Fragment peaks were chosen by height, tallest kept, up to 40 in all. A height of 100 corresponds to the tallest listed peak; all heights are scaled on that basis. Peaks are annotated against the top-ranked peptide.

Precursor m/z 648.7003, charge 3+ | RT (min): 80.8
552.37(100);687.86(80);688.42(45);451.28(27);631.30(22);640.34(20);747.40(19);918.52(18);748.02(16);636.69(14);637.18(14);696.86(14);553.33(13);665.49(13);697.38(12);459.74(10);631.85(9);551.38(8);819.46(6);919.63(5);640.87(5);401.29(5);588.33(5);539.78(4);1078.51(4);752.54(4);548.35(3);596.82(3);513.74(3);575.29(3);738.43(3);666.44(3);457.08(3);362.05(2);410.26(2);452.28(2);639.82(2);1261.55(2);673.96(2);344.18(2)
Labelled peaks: 451.28: y1; 552.37: y2; 665.49: y3; 752.54: y4; 513.74: y6(2+); 548.35: b2; 819.46: b5; 410.26: b5(2+); 918.52: b6; 459.74: b6(2+); 1078.51: b7; 539.78: b7(2+); 596.82: b8(2+); 696.86: b10(2+); 747.40: b11(2+); 1261.55: b9-H2O; 631.30: b9-H2O(2+); 687.86: b10-H2O(2+); 738.43: b11-H2O(2+); 640.34: b9(2+) or y9-H2O(2+); 452.28: y1 13C; 553.33: y2 13C; 666.44: y3 13C; 919.63: b6 13C
First choice: [+304.2071]-GWVTAVC[+57.0215]NSITK[+304.2071], very high, 99%
Chemical formula: C74[13C]14H144N18[15N]4O24S
Calculated mass: 1943.0796 Da
Mass error: -0.3 ppm
Matched intensity: 72%
Bonds covered: 8 of 11
Precursor neutral mass: 1943.079 Da

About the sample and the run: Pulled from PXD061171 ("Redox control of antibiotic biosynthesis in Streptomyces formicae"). Species sampled: Streptomyces formicae. The sample: material: whole-cell biomass; medium: SFM agar; time: 5 days growth. Digest: trypsin. Fragment spectra were generated by CID and measured on Orbitrap Eclipse. Fragment tolerance: 0.5 m/z.